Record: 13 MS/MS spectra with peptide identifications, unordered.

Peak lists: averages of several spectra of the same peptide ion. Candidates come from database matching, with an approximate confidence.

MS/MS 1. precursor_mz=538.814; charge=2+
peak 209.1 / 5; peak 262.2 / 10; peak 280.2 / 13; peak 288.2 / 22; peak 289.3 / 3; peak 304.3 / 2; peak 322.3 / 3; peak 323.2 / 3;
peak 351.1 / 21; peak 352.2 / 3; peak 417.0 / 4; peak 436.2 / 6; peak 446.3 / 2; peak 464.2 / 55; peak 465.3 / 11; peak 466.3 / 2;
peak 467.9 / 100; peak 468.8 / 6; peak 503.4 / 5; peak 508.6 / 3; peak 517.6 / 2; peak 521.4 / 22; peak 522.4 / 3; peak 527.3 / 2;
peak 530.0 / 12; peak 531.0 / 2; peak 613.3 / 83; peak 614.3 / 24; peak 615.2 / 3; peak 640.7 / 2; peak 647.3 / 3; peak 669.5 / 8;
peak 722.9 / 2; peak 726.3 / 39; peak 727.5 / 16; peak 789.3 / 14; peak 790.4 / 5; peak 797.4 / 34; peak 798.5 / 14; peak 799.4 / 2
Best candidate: AAHALPVEIR (confident)
Backbone bonds with an ion: 7 of 9
Protein: Glutamine--tRNA ligase (glnS, P00962)
Assigned peaks: y8^2 467.9 | y5 613.3 | b5 464.2 | y6 726.3 | y7 797.4 | y5+i 614.3 | y2 288.2 | b4 351.1 | b8 789.3 | y7+i 798.5 | b3 280.2 | prec-H2O^2 530.0 | b5+i 465.3 | b3-H2O 262.2 | a5 436.2 | b8+i 790.4 | y9^2 503.4 | y3 417.0 | b4+i 352.2 | b5-H2O 446.3

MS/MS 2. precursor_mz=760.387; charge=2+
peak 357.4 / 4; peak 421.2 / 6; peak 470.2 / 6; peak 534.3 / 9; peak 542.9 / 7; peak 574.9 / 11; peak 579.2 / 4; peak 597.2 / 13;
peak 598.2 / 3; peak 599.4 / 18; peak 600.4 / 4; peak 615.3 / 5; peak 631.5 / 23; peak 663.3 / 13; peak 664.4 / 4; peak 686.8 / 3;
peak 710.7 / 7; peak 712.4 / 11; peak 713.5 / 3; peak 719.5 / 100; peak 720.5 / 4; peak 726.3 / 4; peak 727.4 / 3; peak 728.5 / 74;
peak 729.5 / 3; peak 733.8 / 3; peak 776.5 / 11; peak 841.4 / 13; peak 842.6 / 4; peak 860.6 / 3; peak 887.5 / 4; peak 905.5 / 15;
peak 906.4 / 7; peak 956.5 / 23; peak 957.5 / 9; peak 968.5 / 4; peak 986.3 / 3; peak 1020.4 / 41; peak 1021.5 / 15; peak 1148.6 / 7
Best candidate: EELKDELEIVM(ox)R (confident)
Backbone bonds with an ion: 8 of 11
Protein: Phospho-2-dehydro-3-deoxyheptonate aldolase, Phe-sensitive (aroG, P0AB91)
Assigned peaks: y8 1020.4 | y10^2 631.5 | y7 905.5 | y8+i 1021.5 | y5 663.3 | b5-H2O 597.2 | y9^2 574.9 | y6 776.5 | y4 534.3 | y7+i 906.4 | y9 1148.6 | y3 421.2 | b5 615.3 | b6-H2O 726.3 | b8-H2O 968.5 | y5+i 664.4 | y7-H2O 887.5

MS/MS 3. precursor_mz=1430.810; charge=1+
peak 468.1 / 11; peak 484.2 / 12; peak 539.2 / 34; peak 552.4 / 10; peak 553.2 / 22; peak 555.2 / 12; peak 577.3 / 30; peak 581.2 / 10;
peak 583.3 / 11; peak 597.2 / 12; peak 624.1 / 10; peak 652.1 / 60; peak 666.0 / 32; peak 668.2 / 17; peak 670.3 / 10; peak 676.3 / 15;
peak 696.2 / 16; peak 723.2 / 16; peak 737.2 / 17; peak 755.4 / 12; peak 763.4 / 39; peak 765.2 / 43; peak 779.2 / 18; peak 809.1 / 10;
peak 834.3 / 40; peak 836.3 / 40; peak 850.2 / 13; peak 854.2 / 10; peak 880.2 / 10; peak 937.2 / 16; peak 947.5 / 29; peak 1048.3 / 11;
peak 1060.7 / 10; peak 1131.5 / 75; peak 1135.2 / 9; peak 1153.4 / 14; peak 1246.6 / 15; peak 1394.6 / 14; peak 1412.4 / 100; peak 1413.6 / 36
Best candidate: ALDAIIASVTESLK (confident)
Backbone bonds with an ion: 8 of 13
Protein: DNA-binding protein HU-beta (hupB, P0ACF4)
Assigned peaks: y11 1131.5 | y8 834.3 | b9-H2O 836.3 | y7 763.4 | y5 577.3 | y9 947.5 | b8-H2O 737.2 | b7 668.2 | y6 676.3 | y12 1246.6 | b12-H2O 1153.4 | b5 484.2 | b8 755.4 | b6 597.2 | y10 1060.7

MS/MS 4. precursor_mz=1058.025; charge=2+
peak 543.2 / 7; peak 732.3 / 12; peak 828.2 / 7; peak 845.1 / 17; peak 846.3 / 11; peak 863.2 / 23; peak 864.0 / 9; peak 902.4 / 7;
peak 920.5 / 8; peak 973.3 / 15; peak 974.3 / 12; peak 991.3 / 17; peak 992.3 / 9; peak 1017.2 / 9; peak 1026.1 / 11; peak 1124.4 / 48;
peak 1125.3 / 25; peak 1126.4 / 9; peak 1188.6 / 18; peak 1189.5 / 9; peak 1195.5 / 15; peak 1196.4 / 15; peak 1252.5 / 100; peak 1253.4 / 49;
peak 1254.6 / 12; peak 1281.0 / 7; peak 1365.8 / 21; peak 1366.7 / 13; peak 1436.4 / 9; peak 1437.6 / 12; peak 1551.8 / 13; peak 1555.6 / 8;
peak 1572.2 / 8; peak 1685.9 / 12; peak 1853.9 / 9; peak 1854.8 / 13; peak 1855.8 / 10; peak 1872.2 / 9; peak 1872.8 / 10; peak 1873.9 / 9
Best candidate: AGQGSYDALGAGM(ox)YTLLSVPK (confident)
Backbone bonds with an ion: 7 of 20
Protein: Lipopolysaccharide export system permease protein LptG (lptG, P0ADC6)
Assigned peaks: y12 1252.5 | y12+i 1253.4 | y10 1124.4 | y10+i 1125.3 | b9 863.2 | y13 1365.8 | b9-H2O 845.1 | b11 991.3 | b11-H2O 973.3 | y11 or b13 1195.5 | y13+i 1366.7 | b19-NH3 1854.8 | y15 1551.8 | b17 1685.9 | b8-H2O 732.3 | b19-NH3+i 1855.8 | b19-H2O 1853.9 | b11+i 992.3 | y8 920.5 | b16-NH3 1555.6 | y5 543.2

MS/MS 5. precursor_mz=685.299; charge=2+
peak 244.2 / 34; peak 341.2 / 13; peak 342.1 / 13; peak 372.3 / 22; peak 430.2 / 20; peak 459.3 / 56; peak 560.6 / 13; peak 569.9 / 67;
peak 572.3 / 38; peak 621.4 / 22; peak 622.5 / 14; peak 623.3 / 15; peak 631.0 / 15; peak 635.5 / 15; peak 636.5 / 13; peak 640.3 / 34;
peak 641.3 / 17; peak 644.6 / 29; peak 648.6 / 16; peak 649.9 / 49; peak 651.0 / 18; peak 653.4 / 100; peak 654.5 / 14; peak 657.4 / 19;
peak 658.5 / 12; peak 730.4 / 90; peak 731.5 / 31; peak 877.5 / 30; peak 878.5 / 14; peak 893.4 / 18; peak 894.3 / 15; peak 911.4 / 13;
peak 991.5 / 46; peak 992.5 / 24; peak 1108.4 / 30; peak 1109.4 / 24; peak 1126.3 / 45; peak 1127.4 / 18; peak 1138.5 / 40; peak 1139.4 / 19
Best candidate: AC(cam)M(ox)NM(ox)GTLSGAPK (confident)
Backbone bonds with an ion: 9 of 12
Protein: Anthranilate synthase component 1 (trpE, P00895)
Assigned peaks: y8 730.4 | y11^2 569.9 | y5 459.3 | y12^2 649.9 | y10 991.5 | y11 1138.5 | y6 572.3 | y2 244.2 | b5 640.3 | y8+i 731.5 | b11-H2O 1108.4 | y9 877.5 | y10+i 992.5 | y4 372.3 | y9-H2O^2 430.2 | y11+i 1139.4 | b8-H2O 893.4 | b5+i 641.3 | b5-NH3 623.3 | y9+i 878.5 | b8 911.4

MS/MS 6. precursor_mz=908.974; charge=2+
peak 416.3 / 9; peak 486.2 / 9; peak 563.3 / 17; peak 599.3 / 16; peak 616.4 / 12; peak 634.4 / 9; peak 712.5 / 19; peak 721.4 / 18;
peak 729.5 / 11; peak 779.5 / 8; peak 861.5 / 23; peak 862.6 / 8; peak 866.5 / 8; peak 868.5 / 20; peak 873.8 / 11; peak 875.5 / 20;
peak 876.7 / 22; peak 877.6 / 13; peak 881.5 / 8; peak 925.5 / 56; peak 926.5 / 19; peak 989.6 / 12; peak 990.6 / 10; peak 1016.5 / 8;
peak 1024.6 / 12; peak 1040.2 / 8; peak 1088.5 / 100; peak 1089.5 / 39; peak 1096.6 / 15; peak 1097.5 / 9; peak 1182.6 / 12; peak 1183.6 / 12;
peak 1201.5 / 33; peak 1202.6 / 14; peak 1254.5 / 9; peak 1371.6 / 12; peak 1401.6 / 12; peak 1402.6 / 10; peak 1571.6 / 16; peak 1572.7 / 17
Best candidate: AINFGLIYGM(ox)SAFGLAR (confident)
Backbone bonds with an ion: 11 of 16
Protein: DNA polymerase I (polA, P00582)
Assigned peaks: y10 1088.5 | y9 925.5 | y10+i 1089.5 | y11 1201.5 | y8 868.5 | b8-NH3 875.5 | b7-NH3 712.5 | y9+i 926.5 | y7 721.4 | y5 563.3 | b15+i 1572.7 | b6-NH3 599.3 | b15 1571.6 | b10 1096.6 | y11+i 1202.6 | b6 616.4 | b13 1401.6 | y13 1371.6 | y16^2 873.8 | b7 729.5 | b13+i 1402.6 | y4 416.3 | b10+i 1097.5 | b5-NH3 486.2 | y6 634.4 | b12 1254.5

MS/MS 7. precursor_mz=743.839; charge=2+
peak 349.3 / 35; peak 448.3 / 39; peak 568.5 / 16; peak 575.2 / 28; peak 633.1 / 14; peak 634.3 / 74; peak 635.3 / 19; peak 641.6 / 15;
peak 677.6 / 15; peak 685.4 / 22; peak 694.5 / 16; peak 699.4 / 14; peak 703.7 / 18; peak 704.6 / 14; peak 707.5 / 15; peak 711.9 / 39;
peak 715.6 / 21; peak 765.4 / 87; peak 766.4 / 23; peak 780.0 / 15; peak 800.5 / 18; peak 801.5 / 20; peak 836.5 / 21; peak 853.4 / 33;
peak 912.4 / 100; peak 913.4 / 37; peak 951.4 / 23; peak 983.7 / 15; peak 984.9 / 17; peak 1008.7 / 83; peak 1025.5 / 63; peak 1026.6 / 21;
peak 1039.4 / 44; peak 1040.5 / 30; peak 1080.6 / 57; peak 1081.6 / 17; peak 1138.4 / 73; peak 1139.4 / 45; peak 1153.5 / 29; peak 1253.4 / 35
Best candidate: GFEQLM(ox)MWVDSK (confident)
Backbone bonds with an ion: 9 of 11
Protein: DNA gyrase inhibitor (sbmC, P33012)
Assigned peaks: y7 912.4 | y6 765.4 | y5 634.3 | b9 1138.4 | y8 1025.5 | b9+i 1139.4 | b8 1039.4 | y4 448.3 | y7+i 913.4 | b10 1253.4 | y3 349.3 | b7 853.4 | b8+i 1040.5 | y9 1153.5 | b5 575.2 | y6+i 766.4 | y8+i 1026.6 | y11^2 715.6 | y5+i 635.3 | y9-H2O^2 568.5

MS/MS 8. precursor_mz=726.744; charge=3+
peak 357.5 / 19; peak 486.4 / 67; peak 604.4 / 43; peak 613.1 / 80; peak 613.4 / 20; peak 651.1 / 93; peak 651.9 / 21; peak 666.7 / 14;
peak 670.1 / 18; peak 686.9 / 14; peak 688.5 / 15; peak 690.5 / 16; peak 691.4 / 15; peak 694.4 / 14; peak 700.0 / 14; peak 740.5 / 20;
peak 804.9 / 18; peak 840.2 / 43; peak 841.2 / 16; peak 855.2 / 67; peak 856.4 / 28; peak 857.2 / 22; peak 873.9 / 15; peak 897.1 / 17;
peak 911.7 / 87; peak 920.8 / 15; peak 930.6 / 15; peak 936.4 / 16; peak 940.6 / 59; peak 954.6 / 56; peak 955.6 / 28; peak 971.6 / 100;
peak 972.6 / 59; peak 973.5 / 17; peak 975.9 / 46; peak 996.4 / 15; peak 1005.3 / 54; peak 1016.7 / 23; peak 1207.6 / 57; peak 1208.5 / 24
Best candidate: GLPAGAGTDTLPGVPYQILPLK (fairly confident)
Backbone bonds with an ion: 7 of 21
Protein: Sensor protein KdpD (kdpD, P21865)
Assigned peaks: y8 971.6 | b19^2 911.7 | y11^2 613.1 | b18^2 855.2 | y8^2 486.4 | y8+i 972.6 | b14 1207.6 | b11 954.6 | b14^2 604.4 | b11+i 955.6 | b14+i 1208.5 | b21^2 1016.7 | b9 740.5 | y3 357.5 | y18^2 920.8

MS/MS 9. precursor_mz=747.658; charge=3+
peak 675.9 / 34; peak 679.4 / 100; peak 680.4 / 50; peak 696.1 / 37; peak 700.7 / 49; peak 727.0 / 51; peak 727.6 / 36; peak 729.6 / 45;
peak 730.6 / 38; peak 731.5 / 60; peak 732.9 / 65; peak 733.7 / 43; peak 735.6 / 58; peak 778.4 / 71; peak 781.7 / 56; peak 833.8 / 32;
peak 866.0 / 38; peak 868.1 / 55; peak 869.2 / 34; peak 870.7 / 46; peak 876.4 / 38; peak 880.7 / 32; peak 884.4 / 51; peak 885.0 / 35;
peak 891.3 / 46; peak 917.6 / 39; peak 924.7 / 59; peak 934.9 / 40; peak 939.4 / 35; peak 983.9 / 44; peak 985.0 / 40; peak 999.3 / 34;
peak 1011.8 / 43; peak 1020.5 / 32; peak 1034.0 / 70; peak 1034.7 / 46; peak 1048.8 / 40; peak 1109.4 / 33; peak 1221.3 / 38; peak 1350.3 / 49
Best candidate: (ac)-CDM(ox)VDDEELLELVEM(ox)EVR (fairly confident)
Backbone bonds with an ion: 8 of 17
Assigned peaks: y5 679.4 | y6 778.4 | b17^2 1034.0 | b13^2 781.7 | y14^2 868.1 | y5+i 680.4 | y7 891.3 | y17^2 1048.8 | y15^2 917.6 | b10 1221.3 | b11^2 675.9 | y8 1020.5

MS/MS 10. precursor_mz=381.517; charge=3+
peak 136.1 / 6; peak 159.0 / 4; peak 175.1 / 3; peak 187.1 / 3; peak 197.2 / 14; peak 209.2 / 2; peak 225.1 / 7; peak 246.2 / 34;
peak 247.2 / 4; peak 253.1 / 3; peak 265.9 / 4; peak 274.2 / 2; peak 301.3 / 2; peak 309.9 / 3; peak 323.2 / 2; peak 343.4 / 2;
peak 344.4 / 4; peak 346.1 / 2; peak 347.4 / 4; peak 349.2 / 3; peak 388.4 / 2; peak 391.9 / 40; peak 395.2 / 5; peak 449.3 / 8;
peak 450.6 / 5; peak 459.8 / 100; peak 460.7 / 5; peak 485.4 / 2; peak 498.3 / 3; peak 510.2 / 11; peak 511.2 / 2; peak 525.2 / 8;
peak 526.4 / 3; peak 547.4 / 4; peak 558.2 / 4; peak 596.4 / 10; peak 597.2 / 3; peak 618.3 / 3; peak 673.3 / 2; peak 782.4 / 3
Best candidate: E(pyro)IYHAWDAR (confident)
Backbone bonds with an ion: 6 of 8
Protein: Transketolase 2 (tktB, P33570)
Assigned peaks: y7^2 459.8 | b6^2 391.9 | y2 246.2 | a2 197.2 | b5 596.4 | b7^2 449.3 | b4 525.2 | b2 225.1 | immonium Y 136.1 | y4 547.4 | y1 175.1 | y5^2 309.9 | y5 618.3 | b6 782.4 | y4^2 274.2

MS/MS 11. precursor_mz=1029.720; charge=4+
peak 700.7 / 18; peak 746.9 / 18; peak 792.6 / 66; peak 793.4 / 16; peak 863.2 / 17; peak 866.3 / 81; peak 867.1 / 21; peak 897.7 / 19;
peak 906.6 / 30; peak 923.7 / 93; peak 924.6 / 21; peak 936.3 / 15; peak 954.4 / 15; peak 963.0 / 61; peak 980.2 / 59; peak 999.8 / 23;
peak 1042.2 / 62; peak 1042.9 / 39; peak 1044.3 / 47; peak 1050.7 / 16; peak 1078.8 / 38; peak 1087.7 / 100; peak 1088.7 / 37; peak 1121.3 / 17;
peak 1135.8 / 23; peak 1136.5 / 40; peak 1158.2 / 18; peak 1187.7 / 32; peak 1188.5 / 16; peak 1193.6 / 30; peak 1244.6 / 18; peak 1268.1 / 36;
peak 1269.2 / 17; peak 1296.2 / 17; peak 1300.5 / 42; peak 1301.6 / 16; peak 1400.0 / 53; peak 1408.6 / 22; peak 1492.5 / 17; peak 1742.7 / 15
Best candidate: APM(ox)M(ox)QTEDGQIEESYSISAGLDFPSVGPQHAYLNSTGR (fairly confident)
Backbone bonds with an ion: 11 of 37
Protein: Tryptophan synthase beta chain (trpB, P0A879)
Assigned peaks: y21^2 1087.7 | y17^2 923.7 | y29^3 or b19-H2O^2 1042.2 | y18^2 980.2 | y13 or b26-H2O^2 1400.0 | y20^2 1044.3 | y12 1300.5 | y23^2 1187.7 | b22^2 1193.6 | b26^2 1408.6 | b13^2 746.9 | y13^2 700.7 | b10 1121.3 | b13 1492.5 | y12+i 1301.6 | b8 936.3 | b15 1742.7

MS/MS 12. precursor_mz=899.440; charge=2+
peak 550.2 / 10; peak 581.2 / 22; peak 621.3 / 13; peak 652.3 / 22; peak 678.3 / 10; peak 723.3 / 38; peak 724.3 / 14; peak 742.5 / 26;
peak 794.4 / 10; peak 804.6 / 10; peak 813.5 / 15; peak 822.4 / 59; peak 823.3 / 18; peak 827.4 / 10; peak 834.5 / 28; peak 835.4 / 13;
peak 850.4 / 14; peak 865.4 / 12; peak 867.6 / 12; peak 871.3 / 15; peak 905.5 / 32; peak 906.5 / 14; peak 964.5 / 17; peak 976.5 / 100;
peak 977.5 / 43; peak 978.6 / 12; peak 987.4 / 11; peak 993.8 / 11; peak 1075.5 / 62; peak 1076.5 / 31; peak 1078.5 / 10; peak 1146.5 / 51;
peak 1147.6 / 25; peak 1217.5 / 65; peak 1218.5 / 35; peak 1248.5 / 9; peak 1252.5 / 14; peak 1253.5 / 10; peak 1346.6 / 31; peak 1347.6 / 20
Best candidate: GDAAHEAAVAANVAMLMR (confident)
Backbone bonds with an ion: 12 of 17
Protein: Bifunctional protein TrpGD (trpGD, P00904)
Assigned peaks: y9 976.5 | y12 1217.5 | y10 1075.5 | b9 822.4 | y11 1146.5 | y9+i 977.5 | b8 723.3 | y12+i 1218.5 | y8 905.5 | y13 1346.6 | y10+i 1076.5 | y7 834.5 | y14^2 742.5 | y11+i 1147.6 | b6 581.2 | b7 652.3 | y13+i 1347.6 | b9+i 823.3 | b11 964.5 | y16^2 813.5 | y8+i 906.5 | b8+i 724.3 | y5 621.3 | y7+i 835.4 | a10 865.4 | y4 550.2 | a9 794.4 | b12 1078.5 | b14 1248.5

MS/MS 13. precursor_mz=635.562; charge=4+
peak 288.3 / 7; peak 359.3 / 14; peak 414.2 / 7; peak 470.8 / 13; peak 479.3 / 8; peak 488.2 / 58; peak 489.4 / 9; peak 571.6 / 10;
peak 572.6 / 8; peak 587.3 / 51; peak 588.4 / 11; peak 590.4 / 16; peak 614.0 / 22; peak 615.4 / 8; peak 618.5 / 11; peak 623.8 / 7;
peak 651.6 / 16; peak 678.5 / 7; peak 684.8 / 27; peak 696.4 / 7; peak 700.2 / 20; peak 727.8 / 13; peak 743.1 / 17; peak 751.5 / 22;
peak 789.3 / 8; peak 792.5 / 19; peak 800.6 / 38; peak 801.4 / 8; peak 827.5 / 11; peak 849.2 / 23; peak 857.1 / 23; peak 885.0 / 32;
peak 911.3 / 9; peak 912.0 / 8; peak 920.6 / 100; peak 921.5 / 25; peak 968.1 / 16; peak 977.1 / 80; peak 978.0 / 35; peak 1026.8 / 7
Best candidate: ERAPELMIDGEM(ox)HGDAALVEAIR (confident)
Backbone bonds with an ion: 13 of 22
Protein: NADP-dependent malic enzyme (maeB, P76558)
Assigned peaks: b17^2 920.6 | b18^2 977.1 | y4 488.2 | y5 587.3 | y15^2 800.6 | b16^2 885.0 | b19^3 684.8 | b15^2 849.2 | y16^2 857.1 | b21^3 751.5 | b17^3 614.0 | y6 700.2 | y14^2 743.1 | b16^3 590.4 | b18-H2O^2 968.1 | y3 359.3 | b20^3 727.8 | b8^2 or y13-H2O^3 470.8 | y5+i 588.4 | b7 827.5 | y4+i 489.4 | b22^3 789.3 | y17^3 615.4 | y9^2 479.3 | b7^2 414.2 | b6-H2O 678.5 | b6 696.4 | y2 288.3 | b19^2 1026.8

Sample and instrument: The biological material was derived from Escherichia coli. Fragmentation: CID. Fragment tolerance: 0.5 m/z.